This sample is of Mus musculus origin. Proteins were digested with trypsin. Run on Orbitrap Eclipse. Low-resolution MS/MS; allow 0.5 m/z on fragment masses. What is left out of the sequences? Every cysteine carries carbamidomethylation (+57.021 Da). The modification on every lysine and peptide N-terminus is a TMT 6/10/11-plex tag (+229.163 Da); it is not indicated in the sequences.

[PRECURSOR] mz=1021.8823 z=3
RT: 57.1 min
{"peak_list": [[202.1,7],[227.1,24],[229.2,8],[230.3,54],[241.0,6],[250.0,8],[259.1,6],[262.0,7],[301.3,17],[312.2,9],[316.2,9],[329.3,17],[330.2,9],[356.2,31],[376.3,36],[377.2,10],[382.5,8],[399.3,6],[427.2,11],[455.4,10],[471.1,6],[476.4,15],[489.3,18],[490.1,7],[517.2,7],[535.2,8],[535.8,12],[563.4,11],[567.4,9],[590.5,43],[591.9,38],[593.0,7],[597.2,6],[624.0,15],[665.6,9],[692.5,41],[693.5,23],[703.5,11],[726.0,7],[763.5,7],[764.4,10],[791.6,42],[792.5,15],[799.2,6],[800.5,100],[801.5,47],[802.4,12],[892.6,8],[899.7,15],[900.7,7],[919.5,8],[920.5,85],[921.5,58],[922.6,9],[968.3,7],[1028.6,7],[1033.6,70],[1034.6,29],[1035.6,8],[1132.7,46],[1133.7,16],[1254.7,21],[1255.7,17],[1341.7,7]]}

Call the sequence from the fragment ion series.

Converting the precursor at m/z 1021.8823 (3+) to neutral mass gives 3062.625 Da.

The y-ion series, read from the C-terminus, with a start of 19.018 (water plus a proton):
y1 376.3: +357.3 = K(+229.16)
y2 489.3: +113.0 = L/I
y3 590.5: +101.2 = T
y4 703.5: +113.0 = L/I
y5 800.5: +97.0 = P
y6 899.7: +99.2 = V
y7 1028.6: +128.9 = E
y9 1254.7: +226.1 = a gap that could be E + P, or L/I + L/I
y10 1341.7: +87.0 = S
How far from the last y ion to MH+? 1721.9 = an unassigned stretch

b ions, from the N-terminus, starting at a proton (1.007):
b1 329.3: +328.3 = V with the terminal +229.16
b2 476.4: +147.1 = F
b3 563.4: +87.0 = S
b4 692.5: +129.1 = E
b5 791.6: +99.1 = V
b6 920.5: +128.9 = E
b7 1033.6: +113.1 = L/I

Between the cleavages of b 1033.6 and y 1341.7, by the precursor mass: 689.3 = an unassigned stretch

So far the sequence reads VFSEVEL(689.3 Da)S(226.1 Da)EVPLTLK, with masses in place of the unread parts. Each L may be isoleucine.

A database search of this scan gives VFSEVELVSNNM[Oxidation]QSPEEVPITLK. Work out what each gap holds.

Gap 689.3 -> VSNNM[Oxidation]Q (689.280)
Gap 226.1 -> PE (226.095)
The whole peptide comes to 3062.625 Da, against 3062.625 measured.

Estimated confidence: 0.99
Fragment ions:
800.5: y(5)
920.5: b(6)
1033.6: b(7)
921.5: b(6) iso1
801.5: y(5) iso1
1132.7: b(8) or b(18)^2
590.5: y(3)
791.6: b(5)
692.5: b(4)
376.3: y(1)
1034.6: b(7) iso1
693.5: b(4) iso1
1254.7: y(9)
489.3: y(2)
329.3: b(1)
1255.7: y(9) iso1
301.3: a(1)
899.7: y(6)
792.5: b(5) iso1
476.4: b(2)
563.4: b(3)
703.5: y(4)
377.2: y(1) iso1
892.6: a(6)
763.5: a(5)
900.7: y(6) iso1
1028.6: y(7)
1341.7: y(10)